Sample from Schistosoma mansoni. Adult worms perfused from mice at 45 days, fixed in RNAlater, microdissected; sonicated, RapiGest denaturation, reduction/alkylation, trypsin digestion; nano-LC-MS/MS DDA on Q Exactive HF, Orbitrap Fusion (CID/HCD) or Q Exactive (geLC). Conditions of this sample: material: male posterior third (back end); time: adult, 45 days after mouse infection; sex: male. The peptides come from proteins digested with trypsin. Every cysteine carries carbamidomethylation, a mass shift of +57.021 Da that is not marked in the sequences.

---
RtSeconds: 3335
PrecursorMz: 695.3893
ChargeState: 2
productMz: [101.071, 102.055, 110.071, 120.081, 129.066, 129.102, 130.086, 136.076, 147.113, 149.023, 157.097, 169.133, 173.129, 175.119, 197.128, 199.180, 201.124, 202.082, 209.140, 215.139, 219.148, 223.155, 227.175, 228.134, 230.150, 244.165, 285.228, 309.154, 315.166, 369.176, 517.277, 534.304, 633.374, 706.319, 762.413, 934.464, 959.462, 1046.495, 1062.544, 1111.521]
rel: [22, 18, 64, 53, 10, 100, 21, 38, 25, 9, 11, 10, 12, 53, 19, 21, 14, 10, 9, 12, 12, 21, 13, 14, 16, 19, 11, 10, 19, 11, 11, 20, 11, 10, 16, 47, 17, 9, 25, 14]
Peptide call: ILTKGDEVPVYR
Match confidence: 99%
Could also be: nothing close
Mods: none
Formula: C63H104N16O19
Calculated monoisotopic mass: 1388.7664 Da
Precursor mass error: -1.7 ppm
Explained intensity: 29%
Backbone bonds with an ion: 6 of 11
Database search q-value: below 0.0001
From protein: proteasome endopeptidase complex (G4V926)
Protein positions: 212-223
Neutral mass: 1388.764 Da
Assignments:
m/z 175.119: y1
m/z 934.464: y8
m/z 136.076: immonium Y
m/z 199.180: a2
m/z 534.304: y4
m/z 102.055: immonium E
m/z 762.413: y6
m/z 227.175: b2
m/z 517.277: y4-NH3
m/z 633.374: y5